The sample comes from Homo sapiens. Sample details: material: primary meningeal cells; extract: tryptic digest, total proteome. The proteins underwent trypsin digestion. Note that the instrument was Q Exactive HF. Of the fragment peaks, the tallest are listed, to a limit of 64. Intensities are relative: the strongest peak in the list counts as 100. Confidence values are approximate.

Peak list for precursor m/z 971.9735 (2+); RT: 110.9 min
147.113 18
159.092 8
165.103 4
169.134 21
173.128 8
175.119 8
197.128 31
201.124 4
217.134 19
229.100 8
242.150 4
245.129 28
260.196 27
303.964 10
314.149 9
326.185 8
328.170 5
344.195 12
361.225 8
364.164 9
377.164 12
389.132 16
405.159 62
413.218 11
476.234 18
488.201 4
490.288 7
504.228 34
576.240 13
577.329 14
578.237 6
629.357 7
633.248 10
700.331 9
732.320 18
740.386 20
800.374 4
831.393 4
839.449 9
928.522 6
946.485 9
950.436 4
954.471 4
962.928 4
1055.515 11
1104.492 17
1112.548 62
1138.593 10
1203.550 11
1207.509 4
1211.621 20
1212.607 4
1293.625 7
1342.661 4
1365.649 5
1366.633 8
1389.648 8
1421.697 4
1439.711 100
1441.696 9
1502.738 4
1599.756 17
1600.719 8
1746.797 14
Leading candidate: VPFC(+57.02)PMVGSEVYSTEIK
Certainty: 99%
Could also be: none
Mods: carbamidomethylation on C4 | Elemental formula: C87H135N19O27S2 | Cleavages seen: 13 of 16 | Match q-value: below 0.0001 | Protein match: RuvB-like 1 (RUVBL1, Q9Y265) | Neutral mass: 1941.932 Da | Stretches of unproven order: V1-P2, S9-E10, T14-E15
Labelled peaks:
147.113: y1
169.134: a2
197.128: b2
217.134: internal PF-CO
229.100: internal PM
245.129: internal PF
260.196: y2
326.185: b3-H2O
328.170: internal PMV
344.195: b3
389.132: internal C(+57.02)PM
405.159: internal PFC(+57.02)
476.234: y8-NH3(2+)
488.201: internal C(+57.02)PMV
490.288: y4
504.228: b4
577.329: y5
732.320: b6
740.386: y6
800.374: y14(2+)
831.393: b7
839.449: y7
1055.515: y9
1104.492: b10
1112.548: y10
1203.550: b11
1211.621: y11
1342.661: y12
1366.633: b12
1421.697: y13-H2O
1439.711: y13
1599.756: y14
1746.797: y15